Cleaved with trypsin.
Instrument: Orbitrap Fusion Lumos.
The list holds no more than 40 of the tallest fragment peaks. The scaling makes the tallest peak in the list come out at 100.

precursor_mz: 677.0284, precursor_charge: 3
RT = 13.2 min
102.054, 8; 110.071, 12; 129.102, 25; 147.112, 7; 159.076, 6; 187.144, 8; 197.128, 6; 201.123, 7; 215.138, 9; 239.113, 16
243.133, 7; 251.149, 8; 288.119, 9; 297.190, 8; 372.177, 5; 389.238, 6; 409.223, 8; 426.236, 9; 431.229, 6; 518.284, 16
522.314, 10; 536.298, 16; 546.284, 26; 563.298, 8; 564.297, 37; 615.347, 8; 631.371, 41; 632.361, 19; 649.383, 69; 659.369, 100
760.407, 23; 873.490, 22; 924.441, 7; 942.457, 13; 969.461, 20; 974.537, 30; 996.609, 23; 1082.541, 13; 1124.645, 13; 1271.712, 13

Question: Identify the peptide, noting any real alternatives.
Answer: EKQQEVEAITLELEELK (confidence 0.99)

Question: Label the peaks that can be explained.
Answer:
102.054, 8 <a1>; 110.071, 12 <unassigned>; 129.102, 25 <y1-H2O>; 147.112, 7 <y1>; 159.076, 6 <unassigned>; 187.144, 8 <unassigned>; 197.128, 6 <unassigned>; 201.123, 7 <unassigned>; 215.138, 9 <unassigned>; 239.113, 16 <unassigned>
243.133, 7 <unassigned>; 251.149, 8 <unassigned>; 288.119, 9 <unassigned>; 297.190, 8 <unassigned>; 372.177, 5 <internal ELE>; 389.238, 6 <y3>; 409.223, 8 <unassigned>; 426.236, 9 <unassigned>; 431.229, 6 <unassigned>; 518.284, 16 <y4>
522.314, 10 <unassigned>; 536.298, 16 <unassigned>; 546.284, 26 <unassigned>; 563.298, 8 <unassigned>; 564.297, 37 <unassigned>; 615.347, 8 <unassigned>; 631.371, 41 <y5>; 632.361, 19 <unassigned>; 649.383, 69 <unassigned>; 659.369, 100 <unassigned>
760.407, 23 <y6>; 873.490, 22 <y7>; 924.441, 7 <b8-H2O>; 942.457, 13 <b8>; 969.461, 20 <unassigned>; 974.537, 30 <y8>; 996.609, 23 <unassigned>; 1082.541, 13 <unassigned>; 1124.645, 13 <unassigned>; 1271.712, 13 <unassigned>

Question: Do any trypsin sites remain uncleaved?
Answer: n = 1; after K2.

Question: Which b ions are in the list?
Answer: b8.

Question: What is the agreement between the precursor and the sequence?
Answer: Error +0.3 ppm vs. calculated m/z 677.0282.

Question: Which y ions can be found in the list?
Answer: y1, y3, y4, y5, y6, y7 and y8.